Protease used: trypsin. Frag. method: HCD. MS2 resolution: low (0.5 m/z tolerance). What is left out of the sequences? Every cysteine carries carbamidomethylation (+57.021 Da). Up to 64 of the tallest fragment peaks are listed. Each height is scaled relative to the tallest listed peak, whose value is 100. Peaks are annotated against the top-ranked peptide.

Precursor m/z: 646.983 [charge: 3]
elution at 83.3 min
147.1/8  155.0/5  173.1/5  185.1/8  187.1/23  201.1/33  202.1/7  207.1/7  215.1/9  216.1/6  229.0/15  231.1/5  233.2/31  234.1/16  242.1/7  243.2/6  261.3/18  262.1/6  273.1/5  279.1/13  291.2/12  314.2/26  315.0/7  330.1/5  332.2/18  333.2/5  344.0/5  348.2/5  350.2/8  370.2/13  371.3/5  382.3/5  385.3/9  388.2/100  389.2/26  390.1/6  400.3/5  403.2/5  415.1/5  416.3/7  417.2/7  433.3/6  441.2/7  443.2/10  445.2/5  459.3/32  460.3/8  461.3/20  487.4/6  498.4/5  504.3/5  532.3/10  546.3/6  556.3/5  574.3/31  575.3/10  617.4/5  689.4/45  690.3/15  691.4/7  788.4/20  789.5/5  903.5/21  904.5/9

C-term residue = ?
Lysine, symbol K.

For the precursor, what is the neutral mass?
It is 1937.927 Da, since (m/z − 1.00728) × 3 gives that value.

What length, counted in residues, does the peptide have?
18 residues in total.

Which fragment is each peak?
147.1 = y1+ +K; 291.2 = y3+ +GS; 388.2 = y4+ +P; 459.3 = y5+ +A; 689.4 = y7+ +DD; 788.4 = y8+ +V; 903.5 = y9+ +D; 261.3 = b2+ +FL; 332.2 = b3+ +A; 461.3 = b4+ +E; 370.2 = y4-H2O+; 314.2 = b3-H2O+; 233.2 = a2+; 433.3 = a4+; 443.2 = b4-H2O+ or y9-H2O++; 574.3 = y6+ or b5+; 389.2 = y4+ isotope; 460.3 = y5+ isotope; 690.3 = y7+ isotope; 789.5 = y8+ isotope; 904.5 = y9+ isotope

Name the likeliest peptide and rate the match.
FLAELAYDLDVDDAPGSK
Chance of being right: 99%